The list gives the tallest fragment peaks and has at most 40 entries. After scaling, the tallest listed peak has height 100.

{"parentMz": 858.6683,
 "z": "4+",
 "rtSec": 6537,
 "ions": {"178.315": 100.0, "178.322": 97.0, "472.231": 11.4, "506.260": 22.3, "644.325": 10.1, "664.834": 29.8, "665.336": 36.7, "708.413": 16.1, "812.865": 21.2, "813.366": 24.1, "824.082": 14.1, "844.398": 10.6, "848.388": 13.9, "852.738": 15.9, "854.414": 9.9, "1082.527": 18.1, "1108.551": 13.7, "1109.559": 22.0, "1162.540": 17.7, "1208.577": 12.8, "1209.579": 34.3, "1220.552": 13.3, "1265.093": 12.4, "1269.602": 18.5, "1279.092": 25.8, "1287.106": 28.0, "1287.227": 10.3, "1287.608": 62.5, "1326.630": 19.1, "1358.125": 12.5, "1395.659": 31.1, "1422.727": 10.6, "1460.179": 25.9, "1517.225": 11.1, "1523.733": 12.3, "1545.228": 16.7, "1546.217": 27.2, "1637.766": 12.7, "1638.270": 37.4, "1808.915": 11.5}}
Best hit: VPQNYVLYDKGAGSIDAEPETSWNHELGWR, 90%
PTMs: none
Intensity explained: 30%
Cleavages seen: 10 of 29
Observed mass: 3430.644 Da
Order not shown by the fragments: V1-Q3, N4-V6, L7-D9, K10-G13, S14-D16, E18-E20, T21-N24, E26-W29
Ion assignments:
z5	644.325
z13++	812.865
z13++ isotope	813.366
z14++	848.388
c20++	1082.527
c9-H	1108.551
c9	1109.559
z21++	1162.540
c24++	1326.630
z24++	1358.125
c13	1422.727
y27-H2O++	1545.228
z27++	1546.217
c29++	1637.766
c29++ isotope	1638.270
c17	1808.915

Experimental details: Sample details: organism: Homo sapiens; method: Orbitrap Fusion Lumos, trypsin digest, EThcD. Protease: trypsin. Fragmentation by EThcD.